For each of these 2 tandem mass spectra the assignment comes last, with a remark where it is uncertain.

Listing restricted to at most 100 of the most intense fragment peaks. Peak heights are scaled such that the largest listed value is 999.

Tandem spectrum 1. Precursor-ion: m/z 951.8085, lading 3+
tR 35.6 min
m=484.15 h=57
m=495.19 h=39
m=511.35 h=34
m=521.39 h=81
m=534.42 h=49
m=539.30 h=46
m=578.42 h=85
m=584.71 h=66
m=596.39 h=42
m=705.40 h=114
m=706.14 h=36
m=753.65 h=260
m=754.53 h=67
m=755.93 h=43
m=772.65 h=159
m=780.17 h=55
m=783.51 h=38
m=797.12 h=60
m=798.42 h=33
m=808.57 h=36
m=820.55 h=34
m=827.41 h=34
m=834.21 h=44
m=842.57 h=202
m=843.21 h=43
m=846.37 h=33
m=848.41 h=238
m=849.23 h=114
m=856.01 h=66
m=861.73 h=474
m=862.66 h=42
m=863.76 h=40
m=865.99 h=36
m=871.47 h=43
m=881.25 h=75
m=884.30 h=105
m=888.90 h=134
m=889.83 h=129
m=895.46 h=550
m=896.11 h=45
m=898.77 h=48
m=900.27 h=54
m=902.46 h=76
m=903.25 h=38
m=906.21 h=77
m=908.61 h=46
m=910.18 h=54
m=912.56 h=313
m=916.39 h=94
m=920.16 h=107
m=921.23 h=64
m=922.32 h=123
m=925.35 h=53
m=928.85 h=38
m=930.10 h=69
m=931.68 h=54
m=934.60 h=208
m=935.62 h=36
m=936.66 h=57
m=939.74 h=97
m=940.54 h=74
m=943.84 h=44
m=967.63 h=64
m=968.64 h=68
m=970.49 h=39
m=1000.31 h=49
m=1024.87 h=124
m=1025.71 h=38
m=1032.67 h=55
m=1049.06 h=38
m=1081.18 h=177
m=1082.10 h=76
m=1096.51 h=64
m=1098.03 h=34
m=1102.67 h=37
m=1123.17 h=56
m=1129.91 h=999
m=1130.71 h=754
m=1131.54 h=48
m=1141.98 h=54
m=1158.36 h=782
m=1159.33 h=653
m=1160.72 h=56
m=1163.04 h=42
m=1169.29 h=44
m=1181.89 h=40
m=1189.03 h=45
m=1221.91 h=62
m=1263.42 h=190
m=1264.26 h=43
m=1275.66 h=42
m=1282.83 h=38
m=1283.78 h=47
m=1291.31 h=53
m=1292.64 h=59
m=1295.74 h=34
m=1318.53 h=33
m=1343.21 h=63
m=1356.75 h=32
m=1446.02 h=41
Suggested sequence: GLTGPIGPP(+15.99)GPAGAP(+15.99)GDKGEAGPSGPAGPTGAR, 0.35
Peaks accounted for: 783.51: y9, 967.63: y11, 705.40: y16^2+, 848.41: y19^2+, 1024.87: y24^2+, 1081.18: y25^2+, 1129.91: y26^2+, 753.65: y26^3+, 1158.36: y27^2+, 772.65: y27^3+, 1263.42: y29^2+, 842.57: y29^3+, 861.73: y30^3+, 895.46: y31^3+, 539.30: b6, 596.39: b7, 521.39: b6-H2O, 578.42: b7-H2O

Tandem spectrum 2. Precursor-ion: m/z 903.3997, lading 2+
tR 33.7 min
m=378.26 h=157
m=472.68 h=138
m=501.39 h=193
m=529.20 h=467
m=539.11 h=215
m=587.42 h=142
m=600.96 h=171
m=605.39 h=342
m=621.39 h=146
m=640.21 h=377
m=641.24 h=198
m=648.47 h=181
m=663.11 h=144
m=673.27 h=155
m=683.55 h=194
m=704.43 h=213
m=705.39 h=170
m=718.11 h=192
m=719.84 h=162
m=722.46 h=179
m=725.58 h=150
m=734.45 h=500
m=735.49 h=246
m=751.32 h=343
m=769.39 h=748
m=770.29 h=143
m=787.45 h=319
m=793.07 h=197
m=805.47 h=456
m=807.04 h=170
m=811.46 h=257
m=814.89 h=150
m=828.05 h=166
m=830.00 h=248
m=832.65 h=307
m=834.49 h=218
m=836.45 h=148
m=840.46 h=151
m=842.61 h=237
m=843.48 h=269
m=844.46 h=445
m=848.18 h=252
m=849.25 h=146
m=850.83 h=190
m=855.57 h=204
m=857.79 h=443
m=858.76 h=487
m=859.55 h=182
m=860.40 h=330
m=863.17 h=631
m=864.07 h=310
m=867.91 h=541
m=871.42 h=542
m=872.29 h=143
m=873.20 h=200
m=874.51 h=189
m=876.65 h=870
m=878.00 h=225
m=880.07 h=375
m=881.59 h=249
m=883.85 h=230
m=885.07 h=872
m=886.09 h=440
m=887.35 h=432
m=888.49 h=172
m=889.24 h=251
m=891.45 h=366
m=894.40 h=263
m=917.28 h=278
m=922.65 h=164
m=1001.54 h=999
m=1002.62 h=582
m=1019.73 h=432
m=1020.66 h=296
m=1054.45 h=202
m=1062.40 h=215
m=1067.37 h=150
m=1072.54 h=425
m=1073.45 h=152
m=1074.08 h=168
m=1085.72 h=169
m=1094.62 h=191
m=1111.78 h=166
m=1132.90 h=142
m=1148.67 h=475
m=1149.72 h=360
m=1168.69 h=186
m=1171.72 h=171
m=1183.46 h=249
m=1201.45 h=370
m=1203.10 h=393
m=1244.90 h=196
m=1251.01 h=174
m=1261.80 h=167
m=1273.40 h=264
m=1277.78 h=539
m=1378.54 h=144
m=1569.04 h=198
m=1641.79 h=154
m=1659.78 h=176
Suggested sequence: LAKEYEATLEEC(+47.98)C(+57.02)AK, 0.70
Peaks accounted for: 378.26: y3, 529.20: y4, 787.45: y6, 1001.54: y8, 1072.54: y9, 1201.45: y10, 811.46: y13^2+, 605.39: b5, 734.45: b6, 805.47: b7, 1019.73: b9, 1148.67: b10, 1277.78: b11, 1659.78: b14, 1054.45: y9-H2O, 587.42: b5-H2O, 1641.79: b14-H2O, 894.40: p-H2O^2+, 735.49: b6 M+1, 1002.62: y8 M+1, 1020.66: b9 M+1, 1073.45: y9 M+1, 1149.72: b10 M+1

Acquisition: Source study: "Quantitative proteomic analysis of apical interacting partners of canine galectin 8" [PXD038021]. Source species: Canis lupus familiaris. The peptides result from digestion with trypsin. Acquisition details: instrument LTQ Orbitrap Elite, fragmentation CID. Low-resolution MS/MS; allow 0.5 m/z on fragment masses.